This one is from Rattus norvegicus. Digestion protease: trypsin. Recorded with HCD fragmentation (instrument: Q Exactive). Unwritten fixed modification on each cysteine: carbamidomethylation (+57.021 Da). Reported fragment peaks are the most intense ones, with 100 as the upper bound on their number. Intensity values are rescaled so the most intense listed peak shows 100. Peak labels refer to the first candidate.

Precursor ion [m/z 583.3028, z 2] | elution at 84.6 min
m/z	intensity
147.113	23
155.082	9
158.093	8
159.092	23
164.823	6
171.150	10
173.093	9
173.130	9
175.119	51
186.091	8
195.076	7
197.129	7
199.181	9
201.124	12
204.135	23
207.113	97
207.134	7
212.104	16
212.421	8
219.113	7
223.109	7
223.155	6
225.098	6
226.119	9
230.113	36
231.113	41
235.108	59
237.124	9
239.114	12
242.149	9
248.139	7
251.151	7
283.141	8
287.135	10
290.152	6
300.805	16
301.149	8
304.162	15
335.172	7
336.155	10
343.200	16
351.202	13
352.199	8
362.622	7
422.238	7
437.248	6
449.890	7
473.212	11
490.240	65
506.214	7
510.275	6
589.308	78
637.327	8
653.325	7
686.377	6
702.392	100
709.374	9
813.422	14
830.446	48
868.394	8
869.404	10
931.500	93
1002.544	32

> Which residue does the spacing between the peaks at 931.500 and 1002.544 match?
Taking the difference yields 71.044, in agreement with alanine (A), residue mass 71.037.

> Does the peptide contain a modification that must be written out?
No, there is none to report.

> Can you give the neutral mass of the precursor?
1164.591 Da; that is (m/z − 1.00728) times 2.

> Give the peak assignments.
y1 +R 175.119, y2 +E 304.162, y3 +W 490.240, y4 +V 589.308, y5 +L 702.392, y6 +Q 830.446, y7 +T 931.500, y8 +A 1002.544, b2 +YA 235.108, b3 +T 336.155, y1-17 158.093, y2-17 287.135, y3-17 473.212, y6-17 813.422, a2 207.113, int(AT-18) 155.082, int(AT) 173.093, int(TQ-18) 212.104, int(TQ) 230.113, int(QL) 242.149, int(ATQ-18) 283.141, int(ATQ) 301.149, int(TQL) 343.200, Imm-W 159.092

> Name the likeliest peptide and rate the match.
YATQLVWER 99%
Probably mixed in: QFSYTHICAGASAFGK, charge 3, m/z 582.28; its peaks: y1 147.113, y2 204.135, y3 351.202, y4 422.238, y7 637.327, y9 868.394